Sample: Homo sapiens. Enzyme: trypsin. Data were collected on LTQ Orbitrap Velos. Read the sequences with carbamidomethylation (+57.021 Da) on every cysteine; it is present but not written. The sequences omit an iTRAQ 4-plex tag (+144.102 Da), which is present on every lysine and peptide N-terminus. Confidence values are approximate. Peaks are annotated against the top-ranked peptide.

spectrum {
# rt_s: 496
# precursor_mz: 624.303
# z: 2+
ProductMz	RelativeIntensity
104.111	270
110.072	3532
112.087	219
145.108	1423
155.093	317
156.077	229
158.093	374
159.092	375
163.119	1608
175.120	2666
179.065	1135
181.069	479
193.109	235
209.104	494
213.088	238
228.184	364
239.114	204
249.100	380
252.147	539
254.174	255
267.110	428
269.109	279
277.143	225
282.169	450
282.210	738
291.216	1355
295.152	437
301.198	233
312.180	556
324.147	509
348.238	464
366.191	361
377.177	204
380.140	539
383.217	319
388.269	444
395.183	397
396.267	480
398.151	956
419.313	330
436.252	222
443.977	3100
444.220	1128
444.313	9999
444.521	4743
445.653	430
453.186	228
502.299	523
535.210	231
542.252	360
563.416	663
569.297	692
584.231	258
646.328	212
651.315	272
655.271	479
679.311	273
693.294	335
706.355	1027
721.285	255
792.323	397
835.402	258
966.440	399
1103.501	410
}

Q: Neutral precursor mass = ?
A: First m/z − 1.00728, then × 2: 1246.591 Da.

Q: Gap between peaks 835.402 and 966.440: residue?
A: It works out to 131.038, which fits methionine (M) (residue mass 131.040).

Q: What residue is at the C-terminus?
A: Arginine, i.e. R.

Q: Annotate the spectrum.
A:
immonium H: 110.072
y1: 175.120
whole tag: 145.108
y5: 706.355
MEH internal: 398.151
y4: 569.297
y2: 312.180
MEH-H2O internal: 380.140
b1: 282.169
y2-NH3: 295.152
y7: 966.440
HWA internal: 395.183
immonium W: 159.092
y1-NH3: 158.093
y3-NH3: 366.191
b3: 542.252
y3: 383.217
b4: 679.311
a4: 651.315
y6: 835.402
MEHW internal: 584.231
a1: 254.174
EHW internal: 453.186
immonium R-NH3: 112.087

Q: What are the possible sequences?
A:
* HMEHWAHR, probability 0.99

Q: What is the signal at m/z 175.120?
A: That's y1 at m/z 175.120, in other words the last residue (R), charge 1+.

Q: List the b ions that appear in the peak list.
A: b1, b3 and b4.

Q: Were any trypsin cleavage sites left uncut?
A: No missed sites.

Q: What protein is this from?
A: TIMELESS-interacting protein (TIPIN, Q9BVW5), residues 106 to 113.